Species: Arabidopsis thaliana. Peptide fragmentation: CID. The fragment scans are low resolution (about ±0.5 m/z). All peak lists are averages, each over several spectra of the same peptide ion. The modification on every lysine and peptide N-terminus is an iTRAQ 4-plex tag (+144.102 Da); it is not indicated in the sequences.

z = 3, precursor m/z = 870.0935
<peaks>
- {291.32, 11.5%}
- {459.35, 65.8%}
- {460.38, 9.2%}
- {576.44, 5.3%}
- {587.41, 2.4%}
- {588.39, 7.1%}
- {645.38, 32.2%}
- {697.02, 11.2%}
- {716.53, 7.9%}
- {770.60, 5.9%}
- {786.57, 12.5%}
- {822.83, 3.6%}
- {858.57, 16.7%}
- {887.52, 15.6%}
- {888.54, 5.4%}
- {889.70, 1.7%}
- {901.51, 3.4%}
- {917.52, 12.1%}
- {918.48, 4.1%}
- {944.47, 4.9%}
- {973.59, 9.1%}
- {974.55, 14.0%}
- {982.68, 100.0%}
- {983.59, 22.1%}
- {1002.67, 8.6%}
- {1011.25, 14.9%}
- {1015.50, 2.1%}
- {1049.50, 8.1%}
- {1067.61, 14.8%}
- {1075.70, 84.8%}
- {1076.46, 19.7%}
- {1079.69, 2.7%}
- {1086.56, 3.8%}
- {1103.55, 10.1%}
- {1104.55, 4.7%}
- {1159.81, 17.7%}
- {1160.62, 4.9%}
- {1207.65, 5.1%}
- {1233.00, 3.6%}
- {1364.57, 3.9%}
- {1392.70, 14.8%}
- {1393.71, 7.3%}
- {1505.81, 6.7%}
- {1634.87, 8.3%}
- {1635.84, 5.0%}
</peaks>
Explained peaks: y1 at 291.32 | y3 at 459.35 | y4 at 588.39 | y5 at 645.38 | y6 at 716.53 | y8 at 887.52 | y9 at 974.55 | y10 at 1103.55 | b4 at 576.44 | b6 at 786.57 | b7 at 917.52 | b12 at 1392.70 | b12^2+ at 697.02 | b13 at 1505.81 | b14 at 1634.87 | b18^2+ at 982.68 | b19^2+ at 1011.25 | b20^2+ at 1075.70 | b22^2+ at 1159.81 | y10-NH3 at 1086.56 | b18-H2O^2+ at 973.59 | y3 isotope at 460.38 | y8 isotope at 888.54 | b7 isotope at 918.48 | y10 isotope at 1104.55 | b12 isotope at 1393.71 | b14 isotope at 1635.84
Best hit: M[+15.9949]GINPIMMSAGELESGNAGEPAK
Match probability: 75%
Other candidates: MGINPIM[+15.9949]MSAGELESGNAGEPAK [10%]; MGINPIMM[+15.9949]SAGELESGNAGEPAK [10%]
Localization is not certain.
From protein: Ribulose bisphosphate carboxylase/oxygenase activase, chloroplastic (RCA, P10896) | Protein positions: 182-204 | Taxon: Arabidopsis thaliana